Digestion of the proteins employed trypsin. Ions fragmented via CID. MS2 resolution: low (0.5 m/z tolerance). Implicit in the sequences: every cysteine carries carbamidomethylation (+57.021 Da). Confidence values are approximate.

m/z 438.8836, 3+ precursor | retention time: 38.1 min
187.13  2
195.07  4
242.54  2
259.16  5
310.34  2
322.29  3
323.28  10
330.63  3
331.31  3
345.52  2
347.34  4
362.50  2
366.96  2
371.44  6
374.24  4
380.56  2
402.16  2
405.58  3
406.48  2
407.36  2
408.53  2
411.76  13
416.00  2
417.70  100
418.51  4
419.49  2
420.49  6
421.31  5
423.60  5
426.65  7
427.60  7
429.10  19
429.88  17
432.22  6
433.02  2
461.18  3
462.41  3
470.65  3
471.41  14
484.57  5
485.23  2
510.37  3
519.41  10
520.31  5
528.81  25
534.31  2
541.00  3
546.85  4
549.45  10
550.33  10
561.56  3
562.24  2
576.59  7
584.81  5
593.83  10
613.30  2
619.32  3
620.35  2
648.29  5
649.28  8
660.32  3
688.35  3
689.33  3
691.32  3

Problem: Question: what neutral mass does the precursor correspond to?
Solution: Taking the proton mass 1.00728 off the m/z and then multiplying by 3 gives 1313.629 Da.

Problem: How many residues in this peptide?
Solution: Residues: 11.

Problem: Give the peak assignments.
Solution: y(5) (613.30); y(8)++ +SLK (471.41); y(9)++ +D (528.81); b(2) +(pyro)-QM(ox) (259.16); b(3) +D (374.24); b(4) +S (461.18)

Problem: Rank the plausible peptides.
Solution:
#1 (pyro)-QM(ox)DSLKEHLSK, 0.99